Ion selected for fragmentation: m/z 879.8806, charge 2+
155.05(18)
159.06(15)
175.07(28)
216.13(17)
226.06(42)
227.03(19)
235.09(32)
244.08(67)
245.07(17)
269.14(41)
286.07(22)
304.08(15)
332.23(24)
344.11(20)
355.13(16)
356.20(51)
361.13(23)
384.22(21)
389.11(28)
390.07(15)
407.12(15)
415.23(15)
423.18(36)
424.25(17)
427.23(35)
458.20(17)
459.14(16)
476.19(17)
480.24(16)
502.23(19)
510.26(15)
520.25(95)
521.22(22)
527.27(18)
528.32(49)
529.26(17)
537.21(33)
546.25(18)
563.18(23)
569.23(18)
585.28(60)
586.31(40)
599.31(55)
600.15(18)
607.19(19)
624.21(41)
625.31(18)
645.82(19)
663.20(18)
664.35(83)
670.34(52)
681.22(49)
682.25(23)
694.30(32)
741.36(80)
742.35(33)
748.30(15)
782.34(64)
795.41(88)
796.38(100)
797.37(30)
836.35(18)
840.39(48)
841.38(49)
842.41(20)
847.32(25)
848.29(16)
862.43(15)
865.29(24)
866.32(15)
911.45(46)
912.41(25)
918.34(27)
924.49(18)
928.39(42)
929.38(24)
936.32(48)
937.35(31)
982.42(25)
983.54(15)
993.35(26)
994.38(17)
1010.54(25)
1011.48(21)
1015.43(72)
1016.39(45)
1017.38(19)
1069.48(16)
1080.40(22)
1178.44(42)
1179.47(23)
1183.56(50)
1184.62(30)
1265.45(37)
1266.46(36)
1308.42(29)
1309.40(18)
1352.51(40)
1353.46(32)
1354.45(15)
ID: ENYSSYSSFSSPHMK(+8.01)
Probability: 99%
Formula: C70[13C]6H107N17[15N]2O27S | Intensity explained: 31% | Bonds covered: 13 of 14 | Observed mass: 1757.747 Da | Order taken from the database: E1-N2
Interpreted peaks:
155.05 y1
216.13 a2
226.06 b2-H2O
244.08 b2
286.07 y2
389.11 b3-H2O
407.12 b3
423.18 y3
476.19 b4-H2O
502.23 y4-H2O
520.25 y4
521.22 y4 isotope
563.18 b5-H2O
607.19 y5
694.30 y6
841.38 y7
842.41 y7 isotope
918.34 b8
928.39 y8
929.38 y8 isotope
1015.43 y9
1016.39 y9 isotope
1178.44 y10
1179.47 y10 isotope
1265.45 y11
1266.46 y11 isotope
1352.51 y12
1353.46 y12 isotope

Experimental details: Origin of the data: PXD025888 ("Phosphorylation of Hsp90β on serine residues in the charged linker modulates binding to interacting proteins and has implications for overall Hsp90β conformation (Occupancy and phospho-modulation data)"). Sample source (organism): Homo sapiens. MS/MS acquired on Orbitrap Fusion. Expect fragment mass errors of up to 0.5 m/z.